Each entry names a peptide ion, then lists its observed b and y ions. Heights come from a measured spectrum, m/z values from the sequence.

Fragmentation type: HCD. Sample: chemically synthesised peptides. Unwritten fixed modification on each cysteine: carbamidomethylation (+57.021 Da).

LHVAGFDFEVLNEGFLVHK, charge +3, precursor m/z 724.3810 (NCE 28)
147.113	15	y1
251.150	100	b2
284.172	40	y2
350.219	50	b3
383.240	15	y3
421.256	11	b4
444.224	8	b8 2+
472.253	16	y8 2+
478.277	4	b5
496.324	11	y4
508.745	43	b9 2+
528.795	21	y9 2+
558.280	24	b10 2+
578.330	16	y10 2+
625.346	14	b6
643.393	5	y5
671.843	5	b12 2+
700.414	49	y6
716.385	11	y12 2+
736.364	9	b13 2+
740.373	32	b7
764.875	6	b14 2+
829.457	27	y7
838.409	5	b15 2+
875.944	14	y15 2+
887.441	29	b8
911.462	32	y16 2+
943.500	90	y8
944.486	44	b17 2+
960.996	47	y17 2+
1016.484	77	b9
1056.584	44	y9
1115.552	44	b10
1155.652	13	y10
1228.636	9	b11
1284.695	6	y11

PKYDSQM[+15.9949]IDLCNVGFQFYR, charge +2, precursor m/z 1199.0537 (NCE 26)
175.119	10	y1
226.155	14	b2
338.182	7	y2
389.218	10	b3
485.251	8	y3
504.245	26	b4
591.277	5	b5
613.309	14	y4
719.336	12	b6
760.378	6	y5
817.399	41	y6
866.371	10	b7
903.919	1	y14 2+
916.468	11	y7
979.455	18	b8
1030.510	17	y8
1086.480	5	y17 2+
1094.482	22	b9
1150.527	8	y18 2+
1190.541	100	y9
1207.566	10	b10
1303.625	32	y10
1367.597	4	b11
1418.652	32	y11
1481.640	5	b12
1531.736	17	y12
1580.708	16	b13
1678.772	9	y13
1784.798	3	b15
1806.830	3	y14
1893.862	12	y15
1912.857	2	b16

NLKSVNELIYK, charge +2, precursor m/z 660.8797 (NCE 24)
147.113	32	y1
228.134	23	b2
310.176	46	y2
333.197	17	y5 2+
423.260	7	y3
443.261	7	b4
449.753	7	b8 2+
536.344	7	y4
547.316	81	y9 2+
603.858	19	y10 2+
779.430	17	y6
785.415	10	b7
878.498	12	y7
898.499	7	b8
965.530	100	y8
1011.583	18	b9
1093.625	46	y9
1174.647	12	b10

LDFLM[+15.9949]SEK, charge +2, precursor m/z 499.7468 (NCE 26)
147.113	19	y1
229.118	57	b2
363.187	13	y3
376.187	11	b3
385.691	23	y6 2+
510.223	27	y4
623.307	36	y5
770.375	100	y6
885.402	69	y7

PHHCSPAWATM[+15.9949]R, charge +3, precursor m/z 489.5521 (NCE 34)
175.119	14	y1
212.105	2	y3 2+
235.119	37	b2
247.623	3	y4 2+
266.608	8	b4 2+
310.124	33	b5 2+
322.154	8	y2
340.663	7	y5 2+
358.650	35	b6 2+
372.178	23	b3
394.169	25	b7 2+
423.202	50	y3
424.708	13	y7 2+
468.224	1	y8 2+
487.208	11	b8 2+
494.239	100	y4
522.727	3	b9 2+
532.208	10	b4
616.769	2	y10 2+
619.241	42	b5
680.318	62	y5
751.356	21	y6
787.330	46	b7
848.408	9	y7
973.410	2	b8

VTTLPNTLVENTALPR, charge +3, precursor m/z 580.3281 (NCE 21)
175.119	20	y1
201.123	100	b2
272.172	60	y2
279.174	12	y5 2+
302.171	26	b3
336.195	28	y6 2+
385.256	66	y3
400.717	30	y7 2+
415.255	48	b4
450.251	18	y8 2+
456.293	100	y4
557.341	50	y5
662.865	47	y12 2+
671.383	78	y6
800.426	85	y7
899.495	45	y8

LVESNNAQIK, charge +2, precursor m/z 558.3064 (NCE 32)
147.113	10	y1
213.160	50	b2
260.197	8	y2
342.202	5	b3
344.193	1	y6 2+
387.709	1	y7 2+
388.255	9	y3
429.234	1	b4
452.230	1	y8 2+
459.293	10	y4
501.764	2	y9 2+
543.277	1	b5
573.336	7	y5
657.320	1	b6
687.378	10	y6
728.357	1	b7
774.410	40	y7
856.416	1	b8
903.453	100	y8
1002.521	10	y9

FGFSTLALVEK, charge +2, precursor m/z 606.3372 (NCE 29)
147.113	7	y1
205.097	45	b2
276.155	13	y2
352.166	16	b3
375.224	16	y3
387.242	1	y7 2+
430.758	1	y8 2+
439.198	5	b4
488.308	16	y4
504.292	6	y9 2+
540.245	1	b5
559.345	35	y5
653.329	1	b6
672.429	33	y6
724.366	1	b7
773.477	51	y7
837.451	1	b8
860.509	100	y8
936.519	1	b9
1007.577	36	y9
1064.599	52	y10

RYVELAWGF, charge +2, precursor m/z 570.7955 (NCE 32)
166.086	79	y1
223.108	43	y2
331.187	2	b5 2+
409.187	8	y3
419.240	3	b3
459.745	3	b7 2+
488.256	2	b8 2+
548.283	17	b4
661.367	23	b5
732.404	100	b6
918.483	44	b7
975.505	30	b8

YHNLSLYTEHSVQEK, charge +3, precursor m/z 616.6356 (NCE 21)
147.113	1	y1
276.155	1	y2
301.130	5	b2
364.190	1	y6 2+
364.690	1	b6 2+
404.214	1	y3
415.172	1	b3
428.712	1	y7 2+
479.235	1	y8 2+
496.745	1	b8 2+
503.282	1	y4
528.257	1	b4
560.767	1	y9 2+
561.267	1	b9 2+
590.314	1	y5
615.289	1	b5
617.309	100	y10 2+
629.796	1	b10 2+
660.825	1	y11 2+
673.312	1	b11 2+
717.367	1	y12 2+
722.846	1	b12 2+
727.373	1	y6
728.373	1	b6
774.389	10	y13 2+
786.876	1	b13 2+
842.918	1	y14 2+
851.397	1	b14 2+
856.416	1	y7
891.436	1	b7
957.464	1	y8
1120.527	1	y9
1121.526	1	b9

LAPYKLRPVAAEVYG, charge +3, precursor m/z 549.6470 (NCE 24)
185.128	5	b2
239.103	34	y2
282.181	1	b3
338.171	1	y3
445.245	1	b4
519.827	1	b9 2+
555.345	1	b10 2+
573.340	1	b5
590.864	2	b11 2+
655.385	51	b12 2+
686.424	1	b6
704.919	100	b13 2+
731.906	3	y13 2+
786.451	3	b14 2+
842.525	1	b7
1309.763	1	b12
1408.831	1	b13